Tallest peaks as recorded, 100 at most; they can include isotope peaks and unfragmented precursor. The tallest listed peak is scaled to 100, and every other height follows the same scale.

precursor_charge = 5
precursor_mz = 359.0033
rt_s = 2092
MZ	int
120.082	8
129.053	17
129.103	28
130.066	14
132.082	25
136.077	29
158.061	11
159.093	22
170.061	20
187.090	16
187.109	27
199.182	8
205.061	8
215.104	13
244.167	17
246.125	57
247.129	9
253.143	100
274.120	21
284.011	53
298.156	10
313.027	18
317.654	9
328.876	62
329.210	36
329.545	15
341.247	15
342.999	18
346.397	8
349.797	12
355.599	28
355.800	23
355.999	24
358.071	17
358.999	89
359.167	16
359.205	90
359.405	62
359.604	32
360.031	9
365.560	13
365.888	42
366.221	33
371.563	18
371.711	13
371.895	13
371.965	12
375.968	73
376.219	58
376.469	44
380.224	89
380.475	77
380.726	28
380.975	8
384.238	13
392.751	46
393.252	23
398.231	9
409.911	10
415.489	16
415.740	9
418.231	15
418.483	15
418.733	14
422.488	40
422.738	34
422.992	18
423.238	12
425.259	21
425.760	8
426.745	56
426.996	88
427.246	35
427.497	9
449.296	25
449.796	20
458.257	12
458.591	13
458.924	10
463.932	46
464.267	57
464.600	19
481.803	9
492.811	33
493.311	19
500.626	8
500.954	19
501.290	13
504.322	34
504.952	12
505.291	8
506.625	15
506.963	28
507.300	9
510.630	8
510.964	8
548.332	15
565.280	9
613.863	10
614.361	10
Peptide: SWKYNQSISLRRPR
Estimated confidence: confident
Mods: none; Calculated monoisotopic mass: 1789.9700 Da; Mass error: +5.6 ppm; Explained intensity: 28%; Organism: Homo sapiens
Identified fragments:
Y immonium: 136.08
W immonium: 159.09
a2: 246.13
a2 M+1: 247.13
b2: 274.12
y8^3: 328.88
y8^3 M+1: 329.21
y8^3 M+2: 329.55
precursor-NH3^5: 355.60
precursor-NH3^5 M+1: 355.80
precursor-NH3^5 M+2: 356.00
y9^3: 371.56
y9^3 M+1: 371.90
y6-NH3^2: 384.24
y6^2: 392.75
y6^2 M+1: 393.25
y7^2: 449.30
y7^2 M+1: 449.80
y11^3: 463.93
y11^3 M+1: 464.27
y11^3 M+2: 464.60
y8^2: 492.81
y8^2 M+1: 493.31
y12^3: 506.63
y9-NH3^2: 548.33
b4: 565.28
y10^2: 613.86
y10^2 M+1: 614.36

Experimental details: The sample material stems from Homo sapiens. Cleaved with trypsin. Dissociation method: HCD.